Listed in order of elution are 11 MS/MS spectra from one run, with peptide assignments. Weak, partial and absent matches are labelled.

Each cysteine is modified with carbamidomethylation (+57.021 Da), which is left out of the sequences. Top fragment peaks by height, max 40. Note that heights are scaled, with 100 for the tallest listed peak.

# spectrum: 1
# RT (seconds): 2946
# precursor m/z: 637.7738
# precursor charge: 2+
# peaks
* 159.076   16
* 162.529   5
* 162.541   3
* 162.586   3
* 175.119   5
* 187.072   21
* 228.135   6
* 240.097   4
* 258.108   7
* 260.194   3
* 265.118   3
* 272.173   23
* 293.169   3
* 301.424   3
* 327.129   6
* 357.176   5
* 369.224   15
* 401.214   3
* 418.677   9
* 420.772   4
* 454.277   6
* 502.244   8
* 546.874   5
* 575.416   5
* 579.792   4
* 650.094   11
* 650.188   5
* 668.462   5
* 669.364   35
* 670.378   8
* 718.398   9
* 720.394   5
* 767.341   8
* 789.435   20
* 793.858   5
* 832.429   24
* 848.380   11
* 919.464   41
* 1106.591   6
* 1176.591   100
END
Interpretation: DAASYSQLS[+79.9663]PR
Confidence: secure, 98%
Modifications: phosphorylation on S9; Molecular formula: C50H80N15O22P; Observed mass: 1273.533 Da
Explained peaks:
y8-H3PO4 919.464
y6-H3PO4 669.364
y7-H3PO4 832.429
y2 272.173
b2 187.072
a2 159.076
y6 767.341
b3 258.108
b4-H2O 327.129
y4-H3PO4 454.277
y1 175.119
b3-H2O 240.097

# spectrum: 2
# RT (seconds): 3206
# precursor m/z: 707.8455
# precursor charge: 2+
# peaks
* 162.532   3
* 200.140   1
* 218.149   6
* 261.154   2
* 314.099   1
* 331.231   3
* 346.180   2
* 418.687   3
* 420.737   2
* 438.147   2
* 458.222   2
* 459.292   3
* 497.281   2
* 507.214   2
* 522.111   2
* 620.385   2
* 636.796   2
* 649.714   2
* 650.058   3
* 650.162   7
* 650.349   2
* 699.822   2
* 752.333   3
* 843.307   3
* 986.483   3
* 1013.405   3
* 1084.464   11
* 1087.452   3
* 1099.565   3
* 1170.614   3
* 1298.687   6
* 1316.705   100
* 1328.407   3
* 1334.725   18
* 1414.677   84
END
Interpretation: RNS[+79.9663]NAYGIGALAK
Confidence: probable, 90%
Modifications: phosphorylation on S3; Molecular formula: C57H96N19O21P; Observed mass: 1413.676 Da
Explained peaks:
prec 1414.677
b10 1084.464
y2 218.149
b12-H3PO4 1170.614
b11-H3PO4 1099.565
b10-H3PO4 986.483
y5 459.292
b9 1013.405
y3 331.231
b7 843.307
b9-H3PO4++ 458.222
b9++ 507.214
b3 438.147
y2-H2O 200.140

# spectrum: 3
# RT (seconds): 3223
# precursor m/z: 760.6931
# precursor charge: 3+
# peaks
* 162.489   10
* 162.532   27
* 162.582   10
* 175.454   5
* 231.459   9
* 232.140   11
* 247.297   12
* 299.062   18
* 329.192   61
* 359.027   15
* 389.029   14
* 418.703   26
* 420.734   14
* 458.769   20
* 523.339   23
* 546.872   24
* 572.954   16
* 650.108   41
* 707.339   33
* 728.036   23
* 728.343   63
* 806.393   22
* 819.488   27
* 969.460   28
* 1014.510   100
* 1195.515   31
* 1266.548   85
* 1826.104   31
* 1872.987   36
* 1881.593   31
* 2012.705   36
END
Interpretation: DSLLEGEHAAGDAPPPVKS[+79.9663]PGR
Confidence: uncertain, 60%
Observed mass: 2279.057 Da
Explained peaks:
y9 1014.510
b13 1266.548
y3 329.192
b12 1195.515
y8-H3PO4 819.488
prec-H3PO4+++ 728.036
y9-H3PO4++ 458.769
y2 232.140

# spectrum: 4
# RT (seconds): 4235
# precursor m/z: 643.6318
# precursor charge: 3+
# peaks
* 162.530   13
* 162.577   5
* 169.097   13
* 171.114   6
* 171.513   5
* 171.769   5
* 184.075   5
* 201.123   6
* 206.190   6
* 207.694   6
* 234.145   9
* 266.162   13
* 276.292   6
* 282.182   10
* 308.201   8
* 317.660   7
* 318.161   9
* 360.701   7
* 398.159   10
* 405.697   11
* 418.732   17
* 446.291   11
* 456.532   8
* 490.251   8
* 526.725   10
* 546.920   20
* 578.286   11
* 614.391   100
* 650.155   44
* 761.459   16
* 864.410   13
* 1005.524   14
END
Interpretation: KHS[+79.9663]SFQEEDFPALVSK
Confidence: uncertain, 50%
Other contenders: KHSS[+79.9663]FQEEDFPALVSK (uncertain, 40%)
The fragments leave the site open.
Observed mass: 1927.874 Da
Explained peaks (top candidate):
y6 614.391
y7 761.459
y9 1005.524
b2 266.162
internal PA 169.097
y4 446.291
b6++ 398.159
internal PAL 282.182
y2 234.145

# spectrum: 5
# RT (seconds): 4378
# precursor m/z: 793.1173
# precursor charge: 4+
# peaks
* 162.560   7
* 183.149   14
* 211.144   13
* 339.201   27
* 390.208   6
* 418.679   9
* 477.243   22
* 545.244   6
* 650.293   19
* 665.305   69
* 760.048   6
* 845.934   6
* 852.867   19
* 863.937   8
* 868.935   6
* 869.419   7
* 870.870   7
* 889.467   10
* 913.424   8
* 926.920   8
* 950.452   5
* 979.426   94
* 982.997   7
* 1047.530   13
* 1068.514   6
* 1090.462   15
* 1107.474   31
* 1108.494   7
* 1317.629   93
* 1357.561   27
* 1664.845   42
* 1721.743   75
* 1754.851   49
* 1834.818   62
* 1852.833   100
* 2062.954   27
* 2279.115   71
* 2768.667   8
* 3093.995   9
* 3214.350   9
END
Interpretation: KM[+15.9949]S[+79.9663]FEGAEGRPAPPTSLPLQGQEGMSSQR
Confidence: probable, 90%
Modifications: oxidation on M2 and phosphorylation on S3; Molecular formula: C129H210N39O48PS2; Observed mass: 3168.440 Da
Explained peaks:
b17 1852.833
y9 979.426
y12 1317.629
b16-H2O 1721.743
y6 665.305
b17-H2O 1834.818
b17-H3PO4 1754.851
y10 1107.474
internal PLQ 339.201
b19 2062.954
b12 1357.561
y4 477.243
y10-NH3 1090.462
internal LP-CO 183.149
internal LP 211.144
b17++ 926.920
b19-H3PO4++ 982.997
y3 390.208
y10-H2O++ 545.244

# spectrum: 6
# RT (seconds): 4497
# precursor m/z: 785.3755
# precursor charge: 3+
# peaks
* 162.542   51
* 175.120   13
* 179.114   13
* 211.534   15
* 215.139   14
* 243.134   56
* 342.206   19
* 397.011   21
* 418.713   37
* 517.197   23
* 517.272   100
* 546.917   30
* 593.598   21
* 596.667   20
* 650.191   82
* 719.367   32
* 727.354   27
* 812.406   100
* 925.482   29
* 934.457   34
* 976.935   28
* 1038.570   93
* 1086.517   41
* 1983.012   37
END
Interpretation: VAAHTANFLLNTS[+79.9663]GGTTTPASSR
Confidence: favoured, 70%
Other contenders: VAAHTANFLLNT[+79.9663]SGGTTTPASSR (outside chance, 20%)
The fragments leave the site open.
Observed mass: 2353.105 Da
Explained peaks (top candidate):
y5 517.272
b8 812.406
b10 1038.570
y10 934.457
y7 719.367
b9 925.482
y1 175.120

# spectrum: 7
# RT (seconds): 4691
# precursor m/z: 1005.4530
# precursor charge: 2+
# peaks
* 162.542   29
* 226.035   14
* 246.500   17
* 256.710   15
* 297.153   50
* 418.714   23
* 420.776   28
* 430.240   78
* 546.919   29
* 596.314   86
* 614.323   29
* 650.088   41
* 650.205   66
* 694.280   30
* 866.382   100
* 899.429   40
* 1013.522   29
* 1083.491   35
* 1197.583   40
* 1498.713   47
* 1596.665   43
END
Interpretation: INSVSSQLS[+79.9663]DGPMPSPSAR
Confidence: favoured, 65%
Other contenders: INSVSSQLSDGPMPS[+79.9663]PSAR (outside chance, 25%)
The fragments leave the site open.
Observed mass: 2008.891 Da
Explained peaks (top candidate):
y6-H2O 596.314
y4 430.240
b3-H2O 297.153
y15-H3PO4 1498.713
y15 1596.665
y9 899.429
y11-H3PO4 1083.491
y6 614.323

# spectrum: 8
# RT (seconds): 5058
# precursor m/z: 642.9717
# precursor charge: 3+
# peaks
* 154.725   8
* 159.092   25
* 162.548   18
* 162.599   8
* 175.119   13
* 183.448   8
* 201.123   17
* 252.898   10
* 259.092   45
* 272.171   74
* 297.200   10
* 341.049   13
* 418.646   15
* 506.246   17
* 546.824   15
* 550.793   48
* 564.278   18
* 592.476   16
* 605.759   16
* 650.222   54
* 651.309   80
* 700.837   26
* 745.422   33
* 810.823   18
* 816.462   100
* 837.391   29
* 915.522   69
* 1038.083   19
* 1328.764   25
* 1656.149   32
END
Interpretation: LSTKPGIS[+79.9663]PEWSYEPR
Confidence: probable, 85%
Modifications: phosphorylation on S8; Molecular formula: C84H128N21O29P; Observed mass: 1925.893 Da
Explained peaks:
y5 651.309
y2 272.171
y6 837.391
Imm-W 159.092
y4 564.278
b2 201.123
y1 175.119

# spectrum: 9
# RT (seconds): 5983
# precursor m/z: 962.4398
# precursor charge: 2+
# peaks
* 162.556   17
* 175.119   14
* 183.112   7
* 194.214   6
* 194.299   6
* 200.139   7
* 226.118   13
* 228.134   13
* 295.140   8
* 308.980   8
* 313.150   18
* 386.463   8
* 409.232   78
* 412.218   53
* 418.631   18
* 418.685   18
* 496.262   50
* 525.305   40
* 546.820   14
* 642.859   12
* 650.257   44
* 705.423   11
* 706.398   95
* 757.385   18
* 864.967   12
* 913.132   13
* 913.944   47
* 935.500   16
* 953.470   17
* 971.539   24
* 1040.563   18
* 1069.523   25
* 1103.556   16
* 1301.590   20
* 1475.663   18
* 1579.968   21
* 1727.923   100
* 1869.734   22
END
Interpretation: SPQVLYS[+79.9663]PVS[+79.9663]PLSPHR
Confidence: secure, 98%
Modifications: phosphorylation on S7 and phosphorylation on S10; Molecular formula: C80H128N22O29P2; Observed mass: 1922.865 Da
Explained peaks:
y6 706.398
y3 409.232
b4 412.218
y4 496.262
b5 525.305
y9 1069.523
y9-H3PO4 971.539
y11-H3PO4 1301.590
b3 313.150
b7-H3PO4 757.385
y1 175.119
internal QV 228.134
internal PQ 226.118
b3-H2O 295.140
internal QV-CO 200.139

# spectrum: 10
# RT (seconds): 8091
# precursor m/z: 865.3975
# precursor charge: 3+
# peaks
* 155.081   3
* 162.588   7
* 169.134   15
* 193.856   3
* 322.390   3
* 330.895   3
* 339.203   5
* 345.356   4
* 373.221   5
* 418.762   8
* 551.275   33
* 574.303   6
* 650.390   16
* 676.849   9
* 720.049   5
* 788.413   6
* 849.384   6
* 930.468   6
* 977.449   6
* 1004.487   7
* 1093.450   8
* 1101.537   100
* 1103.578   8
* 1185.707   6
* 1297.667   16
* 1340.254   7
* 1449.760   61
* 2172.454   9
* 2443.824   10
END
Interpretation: FHDTSS[+79.9663]PLQFGPVPTDCPWVVK
Confidence: uncertain, 45%
Other contenders: FHDTS[+79.9663]SPLQFGPVPTDCPWVVK (outside chance, 10%)
The fragments leave the site open.
Observed mass: 2593.171 Da
Explained peaks (top candidate):
y9 1101.537
y9++ 551.275
y11 1297.667
b9 1093.450
y8 1004.487
y6 788.413
internal PLQ 339.203
internal GP 155.081

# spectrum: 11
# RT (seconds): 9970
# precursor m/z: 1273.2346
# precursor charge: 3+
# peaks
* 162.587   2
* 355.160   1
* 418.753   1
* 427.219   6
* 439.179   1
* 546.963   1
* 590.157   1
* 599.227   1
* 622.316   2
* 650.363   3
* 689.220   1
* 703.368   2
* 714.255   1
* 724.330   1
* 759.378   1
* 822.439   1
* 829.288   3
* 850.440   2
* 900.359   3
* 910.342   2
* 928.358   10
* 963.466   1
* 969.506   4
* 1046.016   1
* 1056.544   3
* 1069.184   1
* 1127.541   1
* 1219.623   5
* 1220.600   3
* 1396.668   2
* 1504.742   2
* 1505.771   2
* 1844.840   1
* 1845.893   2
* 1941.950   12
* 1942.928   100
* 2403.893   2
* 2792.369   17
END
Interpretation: AS[+79.9663]VDEDDDVPITDIYFPPEDWVYSPLHFSSGPK
Confidence: probable, 90%
Modifications: phosphorylation on S2; Molecular formula: C172H242N37O60P; Observed mass: 3816.682 Da
Explained peaks:
y17 1942.928
y24 2792.369
b9-H3PO4 928.358
internal PITD 427.219
y11 1219.623
y9 969.506
b8-H3PO4 829.288
y10 1056.544
y24++ 1396.668
internal PITDIY 703.368
y13 1504.742
y16 1845.893
y6 622.316
internal PPED 439.179
y17-NH3++ 963.466
b4-H3PO4 355.160
y7 759.378
internal PPEDWV 724.330
b6-H3PO4 599.227
b7-H3PO4 714.255

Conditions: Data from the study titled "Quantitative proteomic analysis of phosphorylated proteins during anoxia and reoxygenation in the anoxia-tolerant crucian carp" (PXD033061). Sample from Carassius carassius. Recorded for this sample: material: brain; extract: phosphopeptides (TiO2 enrichment). Digestion enzyme: trypsin. Data were collected on Q Exactive.